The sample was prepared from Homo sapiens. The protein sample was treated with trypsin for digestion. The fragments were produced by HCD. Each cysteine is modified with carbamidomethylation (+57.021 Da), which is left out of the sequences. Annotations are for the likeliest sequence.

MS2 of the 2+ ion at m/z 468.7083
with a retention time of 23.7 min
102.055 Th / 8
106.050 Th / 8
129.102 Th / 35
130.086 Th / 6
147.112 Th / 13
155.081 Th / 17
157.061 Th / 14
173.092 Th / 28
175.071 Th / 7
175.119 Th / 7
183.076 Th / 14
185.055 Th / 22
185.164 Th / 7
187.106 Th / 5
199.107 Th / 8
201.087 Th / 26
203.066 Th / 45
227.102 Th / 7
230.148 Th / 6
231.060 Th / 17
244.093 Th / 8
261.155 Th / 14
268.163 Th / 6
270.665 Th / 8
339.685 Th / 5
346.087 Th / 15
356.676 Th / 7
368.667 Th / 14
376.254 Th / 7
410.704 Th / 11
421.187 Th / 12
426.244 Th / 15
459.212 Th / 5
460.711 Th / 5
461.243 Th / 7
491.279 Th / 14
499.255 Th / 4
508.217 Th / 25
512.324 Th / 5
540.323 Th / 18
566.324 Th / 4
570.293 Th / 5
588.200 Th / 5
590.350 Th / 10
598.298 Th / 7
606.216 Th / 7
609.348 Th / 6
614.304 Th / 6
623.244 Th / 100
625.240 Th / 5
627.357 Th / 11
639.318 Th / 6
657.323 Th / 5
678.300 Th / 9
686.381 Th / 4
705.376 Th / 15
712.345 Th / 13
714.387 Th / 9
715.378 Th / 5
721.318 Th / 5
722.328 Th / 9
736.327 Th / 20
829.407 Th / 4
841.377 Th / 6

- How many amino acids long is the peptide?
  Peptide length = 8 residues.

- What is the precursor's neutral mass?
  In daltons, 935.402, from (m/z − 1.00728) × 2.

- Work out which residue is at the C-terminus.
  Lysine, i.e. K.

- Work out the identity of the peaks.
  m/z 147.112: y1
m/z 261.155: y2
m/z 421.187: y3
m/z 508.217: y4
m/z 623.244: y5
m/z 736.327: y6
m/z 368.667: y6(2+)
m/z 201.087: b2
m/z 129.102: y1-H2O
m/z 130.086: y1-NH3
m/z 606.216: y5-NH3
m/z 183.076: b2-H2O
m/z 102.055: a1
m/z 173.092: a2

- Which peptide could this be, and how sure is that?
  EALN(+0.98)SCNK
Match probability: 0.99